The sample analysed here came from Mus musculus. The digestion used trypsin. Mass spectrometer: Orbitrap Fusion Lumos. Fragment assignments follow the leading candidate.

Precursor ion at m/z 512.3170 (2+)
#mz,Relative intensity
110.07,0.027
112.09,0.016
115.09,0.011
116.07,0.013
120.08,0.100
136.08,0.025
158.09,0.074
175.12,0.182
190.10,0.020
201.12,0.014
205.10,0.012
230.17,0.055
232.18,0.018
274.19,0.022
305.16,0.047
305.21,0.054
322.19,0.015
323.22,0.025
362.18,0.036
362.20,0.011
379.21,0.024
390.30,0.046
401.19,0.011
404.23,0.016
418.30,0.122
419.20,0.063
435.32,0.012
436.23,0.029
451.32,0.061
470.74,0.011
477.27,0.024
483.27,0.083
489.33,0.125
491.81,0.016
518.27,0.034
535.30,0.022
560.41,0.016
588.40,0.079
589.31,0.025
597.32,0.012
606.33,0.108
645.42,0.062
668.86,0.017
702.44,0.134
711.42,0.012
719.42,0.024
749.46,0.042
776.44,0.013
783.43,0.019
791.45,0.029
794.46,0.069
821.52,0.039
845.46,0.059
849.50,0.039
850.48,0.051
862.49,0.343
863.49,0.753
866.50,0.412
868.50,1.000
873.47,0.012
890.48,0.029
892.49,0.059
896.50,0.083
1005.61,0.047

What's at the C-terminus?
It is arginine (R).

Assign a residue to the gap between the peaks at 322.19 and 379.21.
The gap is 57.02, which matches glycine (G), residue mass 57.02.

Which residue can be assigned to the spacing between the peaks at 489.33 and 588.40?
Taking the difference yields 99.07, in agreement with valine (V), residue mass 99.07.

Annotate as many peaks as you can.
112.09 [imm. R-NH3] | 120.08 [imm. F] | 158.09 [y1-NH3] | 175.12 [y1] | 305.16 [y2-NH3] | 305.21 [tag ion] | 322.19 [y2] | 362.18 [y3-NH3] | 379.21 [y3] | 390.30 [a1] | 418.30 [b1] | 419.20 [y4-NH3] | 436.23 [y4] | 489.33 [b2] | 518.27 [y5-NH3] | 535.30 [y5] | 560.41 [a3] | 588.40 [b3] | 589.31 [y6-NH3] | 606.33 [y6] | 645.42 [b4] | 702.44 [b5]

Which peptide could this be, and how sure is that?
* [+304.2071]-IAVGGFR 99%